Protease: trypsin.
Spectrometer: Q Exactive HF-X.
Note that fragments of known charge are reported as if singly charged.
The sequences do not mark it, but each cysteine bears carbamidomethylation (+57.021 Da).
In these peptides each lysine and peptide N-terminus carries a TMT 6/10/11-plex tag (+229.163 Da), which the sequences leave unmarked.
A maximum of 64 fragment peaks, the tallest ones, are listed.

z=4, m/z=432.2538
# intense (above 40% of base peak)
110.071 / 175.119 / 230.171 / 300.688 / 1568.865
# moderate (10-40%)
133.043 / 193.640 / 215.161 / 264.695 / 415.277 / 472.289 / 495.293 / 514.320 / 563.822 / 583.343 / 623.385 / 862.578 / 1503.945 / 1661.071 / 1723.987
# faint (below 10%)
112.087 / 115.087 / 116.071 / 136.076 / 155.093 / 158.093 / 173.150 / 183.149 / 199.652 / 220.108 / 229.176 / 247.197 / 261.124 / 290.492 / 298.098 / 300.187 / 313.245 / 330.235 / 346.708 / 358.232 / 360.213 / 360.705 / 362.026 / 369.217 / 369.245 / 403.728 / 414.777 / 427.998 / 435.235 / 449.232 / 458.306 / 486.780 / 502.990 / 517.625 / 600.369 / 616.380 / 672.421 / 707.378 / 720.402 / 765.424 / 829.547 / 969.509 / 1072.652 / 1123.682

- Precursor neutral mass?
  From (m/z − 1.00728) × 4 we get 1724.986 Da.

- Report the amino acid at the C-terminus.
  Arginine, i.e. R.

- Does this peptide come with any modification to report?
  The answer is no.

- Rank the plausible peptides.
  RVDHCPIKSR
Confidence in the match: high

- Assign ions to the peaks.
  {"175.119": "y(1)", "829.547": "y(5)", "415.277": "y(5)++", "495.293": "y(6)++", "563.822": "y(7)++", "193.640": "b(1)++", "600.369": "b(3)", "300.688": "b(3)++", "369.217": "b(4)++", "449.232": "b(5)++", "158.093": "y(1)-NH3", "486.780": "y(6)-NH3++", "583.343": "b(3)-NH3", "720.402": "b(4)-NH3", "360.213": "b(4)-H2O++", "360.705": "b(4)-NH3++", "427.998": "prec-NH3++++", "298.098": "int HC", "110.071": "immonium H", "112.087": "immonium R-NH3", "133.043": "immonium C(cam)", "230.171": "cleaved tag"}

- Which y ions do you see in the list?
  y1, y5, y6 and y7.